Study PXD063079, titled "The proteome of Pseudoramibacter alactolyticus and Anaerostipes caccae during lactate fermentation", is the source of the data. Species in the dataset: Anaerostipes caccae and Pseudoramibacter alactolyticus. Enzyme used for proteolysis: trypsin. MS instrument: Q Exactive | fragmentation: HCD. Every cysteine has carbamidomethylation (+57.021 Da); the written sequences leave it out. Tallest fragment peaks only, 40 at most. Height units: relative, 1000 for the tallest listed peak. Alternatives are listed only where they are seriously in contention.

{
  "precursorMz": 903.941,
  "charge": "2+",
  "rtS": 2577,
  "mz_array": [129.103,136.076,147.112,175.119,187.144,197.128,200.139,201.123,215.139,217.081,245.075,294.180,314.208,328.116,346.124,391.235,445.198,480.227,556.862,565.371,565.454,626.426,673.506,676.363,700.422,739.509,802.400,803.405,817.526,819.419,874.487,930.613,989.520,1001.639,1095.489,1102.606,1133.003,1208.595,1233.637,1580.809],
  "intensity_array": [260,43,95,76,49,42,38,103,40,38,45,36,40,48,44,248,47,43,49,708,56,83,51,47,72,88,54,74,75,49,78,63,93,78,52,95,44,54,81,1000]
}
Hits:
1) EVTDEMLDSSPIELTK | probable, 90%
Modified residues: none; Share of listed intensity explained: 21%; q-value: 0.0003; Protein: Peptidyl-prolyl cis-trans isomerase (ANACAC_00073, B0M946); Precursor neutral mass: 1805.867 Da
Fragment ions: y1-H2O+ 129.103, y1+ 147.112, a2+ 201.123, b4+ 445.198, y6+ 700.422, y8+ 874.487, y9+ 989.520, y10+ 1102.606, y11+ 1233.637